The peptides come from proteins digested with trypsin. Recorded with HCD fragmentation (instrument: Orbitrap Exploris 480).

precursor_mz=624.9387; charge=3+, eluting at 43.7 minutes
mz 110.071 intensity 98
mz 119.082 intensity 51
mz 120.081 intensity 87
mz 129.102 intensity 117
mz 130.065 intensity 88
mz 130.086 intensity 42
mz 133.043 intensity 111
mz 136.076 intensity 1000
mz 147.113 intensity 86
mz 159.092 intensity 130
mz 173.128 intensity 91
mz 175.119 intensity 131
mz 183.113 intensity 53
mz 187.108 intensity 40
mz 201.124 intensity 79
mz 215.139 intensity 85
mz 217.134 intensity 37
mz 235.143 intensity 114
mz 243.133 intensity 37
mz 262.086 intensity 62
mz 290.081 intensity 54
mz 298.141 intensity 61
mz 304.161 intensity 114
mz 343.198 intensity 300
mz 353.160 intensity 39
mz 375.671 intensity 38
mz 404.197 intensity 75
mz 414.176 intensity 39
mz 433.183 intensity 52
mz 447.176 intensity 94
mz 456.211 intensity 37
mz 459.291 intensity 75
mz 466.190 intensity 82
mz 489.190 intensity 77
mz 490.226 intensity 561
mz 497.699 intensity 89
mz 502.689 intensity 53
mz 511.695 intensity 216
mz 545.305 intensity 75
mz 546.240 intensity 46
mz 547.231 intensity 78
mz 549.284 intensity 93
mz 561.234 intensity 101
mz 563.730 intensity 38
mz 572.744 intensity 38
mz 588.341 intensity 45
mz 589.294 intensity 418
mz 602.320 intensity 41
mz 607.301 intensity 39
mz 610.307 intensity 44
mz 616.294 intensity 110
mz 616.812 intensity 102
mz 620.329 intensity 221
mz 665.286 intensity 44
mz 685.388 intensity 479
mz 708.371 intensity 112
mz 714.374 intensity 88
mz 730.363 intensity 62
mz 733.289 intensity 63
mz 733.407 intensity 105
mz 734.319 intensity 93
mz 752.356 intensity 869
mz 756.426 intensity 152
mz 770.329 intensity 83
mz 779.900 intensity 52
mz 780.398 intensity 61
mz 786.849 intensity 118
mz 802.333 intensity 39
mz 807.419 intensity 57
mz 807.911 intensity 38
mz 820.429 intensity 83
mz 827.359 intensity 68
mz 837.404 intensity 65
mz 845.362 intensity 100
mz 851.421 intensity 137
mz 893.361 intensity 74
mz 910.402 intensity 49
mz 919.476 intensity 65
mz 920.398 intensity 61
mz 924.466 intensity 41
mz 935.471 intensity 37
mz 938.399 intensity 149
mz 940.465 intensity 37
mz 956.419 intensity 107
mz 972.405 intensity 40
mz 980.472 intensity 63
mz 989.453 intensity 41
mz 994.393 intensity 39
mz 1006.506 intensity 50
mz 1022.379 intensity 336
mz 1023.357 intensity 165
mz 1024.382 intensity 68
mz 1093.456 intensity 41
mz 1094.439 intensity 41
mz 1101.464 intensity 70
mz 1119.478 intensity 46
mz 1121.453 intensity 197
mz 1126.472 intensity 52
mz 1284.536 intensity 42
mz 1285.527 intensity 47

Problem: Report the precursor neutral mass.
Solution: Subtract 1.00728 from the m/z and multiply the result by 3: 1871.794 Da.

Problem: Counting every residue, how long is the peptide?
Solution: It contains 15 residues.

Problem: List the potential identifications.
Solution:
* N[Deamidated]GC[Carbamidomethyl]RPFC[Carbamidomethyl]EVYVGEER	98%

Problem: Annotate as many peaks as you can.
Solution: 120.081 (immonium F) | 133.043 (immonium C(cam)) | 136.076 (immonium Y) | 175.119 (y1) | 262.086 (int C[Carbamidomethyl]E-CO) | 290.081 (int C[Carbamidomethyl]E) | 304.161 (y2) | 447.176 (b7 2+) | 489.190 (b4) | 490.226 (y4) | 502.689 (b8-H2O 2+) | 511.695 (b8 2+) | 561.234 (b9 2+) | 589.294 (y5) | 752.356 (y6) | 851.421 (y7) | 980.472 (y8) | 994.393 (a8) | 1022.379 (b8) | 1093.456 (a9) | 1121.453 (b9) | 1284.536 (b10)

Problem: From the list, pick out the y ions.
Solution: y1, y2, y4, y5, y6, y7 and y8.